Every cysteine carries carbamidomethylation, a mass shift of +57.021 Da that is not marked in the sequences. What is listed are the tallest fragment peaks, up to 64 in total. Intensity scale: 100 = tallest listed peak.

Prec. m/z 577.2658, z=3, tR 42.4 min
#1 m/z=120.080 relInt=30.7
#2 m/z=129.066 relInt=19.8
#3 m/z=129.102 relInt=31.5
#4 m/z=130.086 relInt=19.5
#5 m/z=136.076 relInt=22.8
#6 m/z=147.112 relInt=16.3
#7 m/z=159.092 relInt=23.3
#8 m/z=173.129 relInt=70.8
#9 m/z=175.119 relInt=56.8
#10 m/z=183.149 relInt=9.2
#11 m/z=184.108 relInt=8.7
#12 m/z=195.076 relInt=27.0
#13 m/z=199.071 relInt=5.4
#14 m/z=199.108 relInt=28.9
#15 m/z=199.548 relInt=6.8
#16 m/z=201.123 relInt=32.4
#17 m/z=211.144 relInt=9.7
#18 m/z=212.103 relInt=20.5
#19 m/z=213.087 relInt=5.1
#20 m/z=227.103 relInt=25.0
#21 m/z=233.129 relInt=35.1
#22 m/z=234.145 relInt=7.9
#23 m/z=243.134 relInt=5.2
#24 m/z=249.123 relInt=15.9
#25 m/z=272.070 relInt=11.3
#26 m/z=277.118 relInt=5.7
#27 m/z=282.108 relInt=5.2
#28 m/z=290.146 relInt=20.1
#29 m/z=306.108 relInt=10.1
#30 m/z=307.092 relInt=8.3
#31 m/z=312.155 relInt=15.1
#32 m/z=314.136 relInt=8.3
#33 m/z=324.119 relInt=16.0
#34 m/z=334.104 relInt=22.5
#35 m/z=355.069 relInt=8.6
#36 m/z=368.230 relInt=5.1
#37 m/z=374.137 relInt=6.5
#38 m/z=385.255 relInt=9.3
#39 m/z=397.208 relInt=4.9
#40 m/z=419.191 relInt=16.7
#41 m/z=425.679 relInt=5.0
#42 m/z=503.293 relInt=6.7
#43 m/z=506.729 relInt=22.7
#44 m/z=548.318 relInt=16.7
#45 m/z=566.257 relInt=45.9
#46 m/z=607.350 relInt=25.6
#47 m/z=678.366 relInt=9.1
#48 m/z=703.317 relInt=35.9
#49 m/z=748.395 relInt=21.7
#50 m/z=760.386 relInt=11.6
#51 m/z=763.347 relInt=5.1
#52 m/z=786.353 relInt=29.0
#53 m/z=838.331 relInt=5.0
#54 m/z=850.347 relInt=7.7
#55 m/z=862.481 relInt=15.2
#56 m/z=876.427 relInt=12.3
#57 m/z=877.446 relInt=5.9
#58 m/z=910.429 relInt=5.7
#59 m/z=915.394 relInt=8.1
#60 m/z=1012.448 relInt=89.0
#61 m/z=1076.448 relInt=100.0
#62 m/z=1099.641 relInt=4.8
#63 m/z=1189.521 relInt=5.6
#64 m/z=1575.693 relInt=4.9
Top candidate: NPESILPEM(ox)HFEDR (confidence 99%)
PTMs: oxidation on M9 | Molecular formula: C74H112N20O26S | Monoisotopic mass: 1728.7777 Da | Precursor error: -1.2 ppm | Bonds covered: 9 of 13 | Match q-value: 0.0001 | Source protein: Reticulocalbin-3 (A0A3Q0KJY8) | Location: 30-43 | Organism: Schistosoma mansoni | Stretches of unproven order: N1-P2, E3-I5, P7-E8
Peak identities: 1076.45 = y8, 1012.45 = y8-CH4SO, 175.12 = y1, 566.26 = y4, 703.32 = y5, 120.08 = imm. F, 786.35 = y6-CH4SO, 195.08 = b2-NH3, 212.10 = b2, 290.15 = y2, 419.19 = y3, 324.12 = b3-NH3, 184.11 = a2, 314.14 = PES internal, 915.39 = y7-CH4SO, 850.35 = y6, 374.14 = PEM(ox) internal, 1189.52 = y9, 425.68 = y6++

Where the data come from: The biological source of the sample is Schistosoma mansoni. Cleavage enzyme: trypsin.